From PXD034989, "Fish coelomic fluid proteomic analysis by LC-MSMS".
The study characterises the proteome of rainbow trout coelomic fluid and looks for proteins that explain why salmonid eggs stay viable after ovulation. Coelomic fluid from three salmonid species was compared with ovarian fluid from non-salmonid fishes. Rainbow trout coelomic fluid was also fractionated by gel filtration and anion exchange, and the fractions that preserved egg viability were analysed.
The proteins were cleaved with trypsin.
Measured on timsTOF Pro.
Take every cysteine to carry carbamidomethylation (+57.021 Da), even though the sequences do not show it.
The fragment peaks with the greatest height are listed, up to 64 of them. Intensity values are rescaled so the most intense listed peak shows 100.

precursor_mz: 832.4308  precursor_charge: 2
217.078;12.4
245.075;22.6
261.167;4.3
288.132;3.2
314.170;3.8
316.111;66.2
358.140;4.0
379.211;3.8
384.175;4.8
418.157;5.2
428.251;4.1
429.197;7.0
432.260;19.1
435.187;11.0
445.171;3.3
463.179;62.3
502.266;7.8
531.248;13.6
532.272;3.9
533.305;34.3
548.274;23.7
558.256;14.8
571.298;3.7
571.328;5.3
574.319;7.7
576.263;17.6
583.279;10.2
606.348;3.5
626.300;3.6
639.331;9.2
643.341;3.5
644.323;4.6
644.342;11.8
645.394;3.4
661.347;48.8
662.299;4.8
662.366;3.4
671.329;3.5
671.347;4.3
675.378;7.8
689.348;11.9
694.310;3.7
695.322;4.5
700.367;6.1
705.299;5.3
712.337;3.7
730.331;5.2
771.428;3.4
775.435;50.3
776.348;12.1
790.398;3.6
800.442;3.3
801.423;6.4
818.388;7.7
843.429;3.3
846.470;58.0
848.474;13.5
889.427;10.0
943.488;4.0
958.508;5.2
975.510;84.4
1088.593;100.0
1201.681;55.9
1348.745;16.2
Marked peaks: 432.260: y(3) +WVK | 533.305: y(4) +T | 775.435: y(6) +LE | 846.470: y(7) +A | 975.510: y(8) +E | 1088.593: y(9) +L | 1201.681: y(10) +L | 1348.745: y(11) +F | 245.075: b(2) +DE | 316.111: b(3) +A | 463.179: b(4) +F | 576.263: b(5) +L | 689.348: b(6) +L | 818.388: b(7) +E | 889.427: b(8) +A | 644.342: y(5)-18 | 445.171: b(4)-18 | 558.256: b(5)-18 | 217.078: a(2) | 435.187: a(4) | 790.398: a(7) | 288.132: internal-TW | 314.170: internal-LEA
Match: DEAFLLEALETWVK
Match probability: 99%
PTMs: none
Elemental formula: C78H118N16O24
Calculated monoisotopic mass: 1662.8505 Da
Error: -2.1 ppm
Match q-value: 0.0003
Neutral mass: 1662.847 Da